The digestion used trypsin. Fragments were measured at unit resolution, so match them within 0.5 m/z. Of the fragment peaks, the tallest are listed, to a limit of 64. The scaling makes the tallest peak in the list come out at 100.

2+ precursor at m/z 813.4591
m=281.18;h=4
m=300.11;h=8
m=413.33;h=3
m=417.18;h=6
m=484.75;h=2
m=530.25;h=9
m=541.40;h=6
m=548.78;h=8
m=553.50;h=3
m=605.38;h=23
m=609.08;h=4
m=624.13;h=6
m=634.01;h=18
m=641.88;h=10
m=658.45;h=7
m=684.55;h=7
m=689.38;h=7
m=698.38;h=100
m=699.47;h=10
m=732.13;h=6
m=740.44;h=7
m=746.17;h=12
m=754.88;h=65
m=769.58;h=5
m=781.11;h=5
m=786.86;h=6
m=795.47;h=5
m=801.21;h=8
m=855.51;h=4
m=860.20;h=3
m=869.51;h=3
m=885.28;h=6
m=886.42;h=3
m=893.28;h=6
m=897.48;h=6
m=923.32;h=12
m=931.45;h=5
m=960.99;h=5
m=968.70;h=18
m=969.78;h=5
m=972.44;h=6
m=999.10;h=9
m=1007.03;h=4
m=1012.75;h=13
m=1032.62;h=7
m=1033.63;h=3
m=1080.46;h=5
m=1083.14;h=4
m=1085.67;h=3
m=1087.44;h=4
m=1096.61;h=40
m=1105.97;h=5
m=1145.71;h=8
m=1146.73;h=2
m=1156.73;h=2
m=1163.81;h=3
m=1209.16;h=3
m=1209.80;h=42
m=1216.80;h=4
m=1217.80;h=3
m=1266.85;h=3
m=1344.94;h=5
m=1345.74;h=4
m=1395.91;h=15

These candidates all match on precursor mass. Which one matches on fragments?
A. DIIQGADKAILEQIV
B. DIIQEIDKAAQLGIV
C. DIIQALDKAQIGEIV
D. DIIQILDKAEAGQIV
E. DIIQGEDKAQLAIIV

C
The b and y ions that match come to 6 for A, 5 for B, 21 for C, 7 for D and 7 for E.

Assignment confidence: confident, 99%
Peaks accounted for: 698.38 [b13++], 754.88 [b14++], 1209.80 [b11], 1096.61 [b10], 605.38 [b11++], 634.01 [b12++ or y12-H2O++], 968.70 [b9], 1395.91 [b13], 746.17 [b14-H2O++], 530.25 [y5], 548.78 [b10++], 658.45 [y6], 897.48 [b8], 541.40 [b5], 417.18 [y4], 769.58 [b7], 969.78 [b9 isotope], 1085.67 [y10], 1156.73 [y11]